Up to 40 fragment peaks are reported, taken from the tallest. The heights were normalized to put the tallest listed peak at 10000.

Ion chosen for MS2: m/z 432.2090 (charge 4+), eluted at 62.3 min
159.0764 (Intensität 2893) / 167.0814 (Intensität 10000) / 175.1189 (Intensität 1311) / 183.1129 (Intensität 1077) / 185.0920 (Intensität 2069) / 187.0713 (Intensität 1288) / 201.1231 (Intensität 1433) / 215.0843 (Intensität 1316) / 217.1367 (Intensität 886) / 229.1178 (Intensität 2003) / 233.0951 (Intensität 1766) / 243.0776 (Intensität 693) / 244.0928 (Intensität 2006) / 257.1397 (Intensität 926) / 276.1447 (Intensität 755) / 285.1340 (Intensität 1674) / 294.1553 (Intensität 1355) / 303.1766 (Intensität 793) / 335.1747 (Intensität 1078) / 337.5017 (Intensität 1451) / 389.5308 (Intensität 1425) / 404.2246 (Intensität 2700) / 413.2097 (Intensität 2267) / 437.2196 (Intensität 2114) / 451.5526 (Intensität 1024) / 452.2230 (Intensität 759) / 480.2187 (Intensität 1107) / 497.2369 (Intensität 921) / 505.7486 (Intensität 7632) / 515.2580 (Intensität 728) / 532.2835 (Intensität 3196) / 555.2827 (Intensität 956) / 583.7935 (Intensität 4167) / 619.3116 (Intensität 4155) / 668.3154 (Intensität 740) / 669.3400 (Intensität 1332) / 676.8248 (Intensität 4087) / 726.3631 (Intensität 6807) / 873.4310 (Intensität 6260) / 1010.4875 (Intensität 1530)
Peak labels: 175.1189 y1 +R; 303.1766 y2 +Q; 404.2246 y3 +T; 532.2835 y4 +Q; 669.3400 y5 +H; 335.1747 y5++; 726.3631 y6 +G; 873.4310 y7 +F; 437.2196 y7++; 1010.4875 y8 +H; 505.7486 y8++; 337.5017 y8+++; 555.2827 y9++ +V; 583.7935 y10++ +G; 389.5308 y10+++; 619.3116 y11++ +A; 413.2097 y11+++; 676.8248 y12++ +D; 451.5526 y12+++; 515.2580 y4-NH3; 497.2369 y8-NH3++; 668.3154 y12-NH3++; 243.0776 b2-H2O; 233.0951 a2; 159.0764 internal DA-CO; 187.0713 internal DA; 201.1231 internal LD-CO; 229.1178 internal LD; 244.0928 internal DAG; 257.1397 internal HF-CO; 285.1340 internal HF; 294.1553 internal GVH
Candidate: EMLDAGVHFGHQTQR (prob. 0.99)
Theoretical neutral mass: 1724.8053 Da
Matched intensity: 80%
Protein match: Small ribosomal subunit protein uS2 (rpsB, Q6MGY6)
Position in protein: 8-22
Residues whose order the peaks leave open: E1-L3

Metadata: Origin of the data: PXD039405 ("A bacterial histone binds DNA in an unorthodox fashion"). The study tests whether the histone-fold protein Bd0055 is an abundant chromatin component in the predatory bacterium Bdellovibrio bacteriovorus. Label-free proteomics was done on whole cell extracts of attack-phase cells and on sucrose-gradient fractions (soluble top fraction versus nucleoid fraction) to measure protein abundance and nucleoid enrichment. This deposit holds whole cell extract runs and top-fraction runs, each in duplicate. The sample: organism: Bdellovibrio bacteriovorus; material: cells; extract: whole cell extract; method: Q Exactive, HCD, 120 min gradient. enzyme=trypsin. The peptide ions were fragmented by HCD.